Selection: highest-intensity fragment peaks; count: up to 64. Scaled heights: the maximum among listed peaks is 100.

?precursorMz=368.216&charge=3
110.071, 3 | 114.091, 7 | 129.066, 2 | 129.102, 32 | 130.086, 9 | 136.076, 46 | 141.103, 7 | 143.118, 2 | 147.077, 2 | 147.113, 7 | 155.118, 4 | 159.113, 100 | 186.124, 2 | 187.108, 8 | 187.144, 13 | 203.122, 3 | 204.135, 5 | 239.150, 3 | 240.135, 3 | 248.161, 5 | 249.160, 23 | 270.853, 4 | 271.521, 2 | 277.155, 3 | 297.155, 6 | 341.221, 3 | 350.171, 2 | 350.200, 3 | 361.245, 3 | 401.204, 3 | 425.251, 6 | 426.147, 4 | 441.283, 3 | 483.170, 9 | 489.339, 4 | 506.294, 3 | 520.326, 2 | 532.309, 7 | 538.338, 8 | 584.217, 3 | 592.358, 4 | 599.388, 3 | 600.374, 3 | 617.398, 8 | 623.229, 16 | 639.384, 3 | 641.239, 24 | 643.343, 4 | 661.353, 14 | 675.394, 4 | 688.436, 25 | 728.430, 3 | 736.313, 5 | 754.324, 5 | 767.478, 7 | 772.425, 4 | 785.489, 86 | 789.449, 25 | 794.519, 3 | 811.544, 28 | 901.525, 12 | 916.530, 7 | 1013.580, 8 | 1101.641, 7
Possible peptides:
  SVMPAQKITK (confidence 99%)
Modifications: none
Bond coverage: 8 of 9
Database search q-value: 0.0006
Species: Homo sapiens
Residues the ladder does not order: S1-V2
Annotation: y1-H2O (129.102), y1-NH3 (130.086), y1 (147.113), a2 (159.113), b2 (187.108), y2 (248.161), int(PAQ) (297.155), y3 (361.245), int(PAQK) (425.251), int(AQKI) (441.283), y4 (489.339), int(PAQKI) (538.338), y5-H2O (599.388), y5-NH3 (600.374), y5 (617.398), int(PAQKIT) (639.384), y6 (688.436), y7-H2O (767.478), y7 (785.489), y8 (916.530)

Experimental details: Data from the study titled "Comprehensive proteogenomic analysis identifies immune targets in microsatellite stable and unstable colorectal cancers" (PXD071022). The biological material was derived from Homo sapiens. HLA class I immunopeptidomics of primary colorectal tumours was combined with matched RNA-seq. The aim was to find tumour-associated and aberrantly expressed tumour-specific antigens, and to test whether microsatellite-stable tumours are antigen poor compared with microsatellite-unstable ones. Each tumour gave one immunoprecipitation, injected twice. Sample conditions: material: primary tumor tissue (colon); clinical group: gastrointestinal stromal tumor; extract: HLA class I peptides (W6/32 immunoprecipitation). Which protease was used? None; the peptides were measured undigested. MS/MS acquired on Orbitrap Ascend.